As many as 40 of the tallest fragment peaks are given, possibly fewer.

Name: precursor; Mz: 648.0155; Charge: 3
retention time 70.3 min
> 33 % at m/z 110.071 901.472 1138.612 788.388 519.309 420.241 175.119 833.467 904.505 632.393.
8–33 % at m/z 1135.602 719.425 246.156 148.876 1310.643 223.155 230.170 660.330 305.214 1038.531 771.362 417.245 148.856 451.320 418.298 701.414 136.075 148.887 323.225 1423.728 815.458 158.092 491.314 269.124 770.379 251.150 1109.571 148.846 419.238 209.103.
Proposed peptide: [+304.2071]-DVLSNAHIQNELER
Assignment confidence: 0.99
Next best: nothing close
Modified residues: a TMTpro tag on the N-terminus
Chemical formula: C76[13C]7H137N23[15N]2O28
Monoisotopic mass: 1941.0240 Da
Cleavages seen: 11 of 13
Organism: Mus musculus
Residues whose order the peaks leave open: N10-E11, L12-E13
Peak identities: {"immonium H": 110.071, "y1-NH3+": 158.092, "y1+": 175.119, "AH internal": 209.103, "HI-CO internal": 223.155, "HI internal": 251.150, "cleaved tag": 305.214, "y3+": 417.245, "b1+": 420.241, "a2+": 491.314, "b2+": 519.309, "b3+": 632.393, "y5+": 660.330, "b4-H2O+": 701.414, "b4+": 719.425, "y6-H2O+": 770.379, "y6-NH3+": 771.362, "y6+": 788.388, "b5-H2O+": 815.458, "b5+": 833.467, "y7+": 901.472, "b6+": 904.505, "y8+": 1038.531, "y9+": 1109.571, "y11+": 1310.643, "y12+": 1423.728}

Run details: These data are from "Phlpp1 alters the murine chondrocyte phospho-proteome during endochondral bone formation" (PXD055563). Species: Mus musculus. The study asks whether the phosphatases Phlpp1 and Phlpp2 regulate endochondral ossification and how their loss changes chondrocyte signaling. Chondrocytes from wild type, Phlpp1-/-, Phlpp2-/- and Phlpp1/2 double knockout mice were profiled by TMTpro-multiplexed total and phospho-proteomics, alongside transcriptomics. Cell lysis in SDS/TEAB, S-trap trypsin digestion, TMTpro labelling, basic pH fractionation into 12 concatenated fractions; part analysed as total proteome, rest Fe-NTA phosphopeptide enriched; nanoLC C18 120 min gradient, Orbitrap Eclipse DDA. Conditions of this sample: material: chondrocytes; extract: total protein (unenriched); fraction: 07. Digestion enzyme: trypsin.